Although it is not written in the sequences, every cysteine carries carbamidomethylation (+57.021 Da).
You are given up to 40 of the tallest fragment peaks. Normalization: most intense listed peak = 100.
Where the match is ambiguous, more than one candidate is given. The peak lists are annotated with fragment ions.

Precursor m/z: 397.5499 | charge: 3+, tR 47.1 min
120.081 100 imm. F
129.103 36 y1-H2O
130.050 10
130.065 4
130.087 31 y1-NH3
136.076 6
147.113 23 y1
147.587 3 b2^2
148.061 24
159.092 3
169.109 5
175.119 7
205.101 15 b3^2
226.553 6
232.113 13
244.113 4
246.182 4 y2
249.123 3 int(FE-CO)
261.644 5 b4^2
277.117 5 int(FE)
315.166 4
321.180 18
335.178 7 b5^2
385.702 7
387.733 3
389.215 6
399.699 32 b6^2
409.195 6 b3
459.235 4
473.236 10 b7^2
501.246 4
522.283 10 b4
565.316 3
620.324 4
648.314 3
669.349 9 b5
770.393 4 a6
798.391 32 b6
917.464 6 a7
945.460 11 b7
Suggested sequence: HRDLFEFVK
Confidence in the match: very strong
Mods: none
Molecular formula: C56H83N15O14
Precursor mass error: +2.9 ppm
Share of listed intensity explained: 72%
Backbone bonds with an ion: 7 of 8
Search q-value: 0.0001
Taxon: Fervidobacterium pennivorans
Neutral mass: 1189.628 Da
Order not fixed by the main ion series: H1-R2

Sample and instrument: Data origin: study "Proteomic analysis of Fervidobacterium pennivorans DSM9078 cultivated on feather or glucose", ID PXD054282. Taxon: Fervidobacterium pennivorans DSM 9078. The sample: strain: DSM 9078; genome: CP003260. Peptides were produced with trypsin as the protease. Mass spectrometer used: Orbitrap Exploris 480.